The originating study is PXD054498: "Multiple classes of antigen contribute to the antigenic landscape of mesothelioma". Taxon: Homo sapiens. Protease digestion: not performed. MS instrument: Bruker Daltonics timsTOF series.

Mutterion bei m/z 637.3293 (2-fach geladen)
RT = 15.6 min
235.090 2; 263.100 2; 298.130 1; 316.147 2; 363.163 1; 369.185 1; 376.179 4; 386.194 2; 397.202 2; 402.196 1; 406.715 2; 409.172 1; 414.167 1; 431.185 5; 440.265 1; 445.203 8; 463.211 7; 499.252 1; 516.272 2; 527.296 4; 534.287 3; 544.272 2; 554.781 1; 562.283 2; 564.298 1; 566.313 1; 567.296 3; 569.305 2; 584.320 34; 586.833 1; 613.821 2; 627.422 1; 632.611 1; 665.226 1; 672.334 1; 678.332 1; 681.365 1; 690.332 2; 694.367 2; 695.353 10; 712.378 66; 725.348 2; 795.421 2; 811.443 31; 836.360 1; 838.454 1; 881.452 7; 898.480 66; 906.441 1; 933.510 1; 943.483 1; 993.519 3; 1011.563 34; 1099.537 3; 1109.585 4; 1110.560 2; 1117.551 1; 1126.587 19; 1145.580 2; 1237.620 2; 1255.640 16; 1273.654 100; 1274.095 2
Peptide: FDLSVQGSHKR
How sure: almost certain
Mods: none; Formula: C55H88N18O17; Calculated mass: 1272.6575 Da; Error: -10.5 ppm; Matched intensity: 86%; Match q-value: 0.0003; Order not fixed by the main ion series: H9-K10
Labelled peaks:
- b2, 263.10
- internal-DLS, 316.15
- b3, 376.18
- y3, 440.27
- b4-H2O, 445.20
- b4, 463.21
- y4, 527.30
- a5, 534.29
- b5-H2O, 544.27
- y10-H2O 2+, 554.78
- b5, 562.28
- y5-H2O, 566.31
- y5-NH3, 567.30
- y5, 584.32
- b6-H2O, 672.33
- b6, 690.33
- y6-H2O, 694.37
- y6-NH3, 695.35
- y6, 712.38
- y7, 811.44
- y8-NH3, 881.45
- y8, 898.48
- y9-H2O, 993.52
- y9, 1011.56
- b10, 1099.54
- y10-NH3, 1109.59
- y10, 1126.59
- p, 1273.65